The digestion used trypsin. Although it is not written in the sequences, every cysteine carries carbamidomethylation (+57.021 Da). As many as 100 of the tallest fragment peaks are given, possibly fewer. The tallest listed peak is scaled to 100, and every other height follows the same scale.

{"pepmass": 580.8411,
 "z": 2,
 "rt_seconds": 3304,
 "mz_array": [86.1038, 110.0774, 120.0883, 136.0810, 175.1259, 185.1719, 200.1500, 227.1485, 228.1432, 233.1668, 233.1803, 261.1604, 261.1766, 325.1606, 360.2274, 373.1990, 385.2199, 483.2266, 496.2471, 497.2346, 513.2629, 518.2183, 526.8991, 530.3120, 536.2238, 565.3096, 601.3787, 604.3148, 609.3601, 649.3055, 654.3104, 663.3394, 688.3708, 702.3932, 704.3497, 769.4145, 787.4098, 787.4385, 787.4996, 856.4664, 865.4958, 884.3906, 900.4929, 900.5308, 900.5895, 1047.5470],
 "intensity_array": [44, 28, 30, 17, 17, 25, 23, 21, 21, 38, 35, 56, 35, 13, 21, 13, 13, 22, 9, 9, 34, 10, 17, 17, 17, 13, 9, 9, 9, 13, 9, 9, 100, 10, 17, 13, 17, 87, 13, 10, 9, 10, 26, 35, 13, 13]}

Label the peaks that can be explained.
{"175.1259": "y1", "530.3120": "y4", "688.3708": "y6", "787.4385": "y7", "900.5308": "y8", "261.1604": "b2", "385.2199": "y3-NH3", "513.2629": "y4-NH3", "769.4145": "y7-H2O", "856.4664": "b8-NH3", "233.1668": "a2", "360.2274": "int(FIV)"}

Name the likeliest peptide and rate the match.
IFIVSAQNLR
Certainty: confident

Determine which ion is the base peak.
The ion y6 gives the peak at m/z 688.3708; it corresponds to the last 6 residues (SAQNLR), charge 1+.

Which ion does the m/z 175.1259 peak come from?
m/z 175.1259, ion y1, the last residue (R), charge 1+.

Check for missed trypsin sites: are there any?
Zero.

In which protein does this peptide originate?
Sodium:proton antiporter (F7218_04305, A0A7K1P067, Helicobacter pylori), residues 327 to 336.